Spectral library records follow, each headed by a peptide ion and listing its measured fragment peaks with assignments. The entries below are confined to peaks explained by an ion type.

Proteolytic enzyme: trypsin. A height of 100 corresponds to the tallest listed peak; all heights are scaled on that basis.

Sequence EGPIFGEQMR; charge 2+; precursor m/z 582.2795
120.080   13 <imm. F>
175.120   12 <y1>
211.144   6 <internal PI>
266.114   16 <b3-H2O>
284.127   5 <b3>
334.140   3 <internal FGE>
379.198   5 <b4-H2O>
434.217   6 <y3>
563.266   6 <y4>
620.282   65 <y5>
767.350   100 <y6>
880.435   16 <y7>
977.492   11 <y8>
1034.508   2 <y9>
Assignment confidence: 99%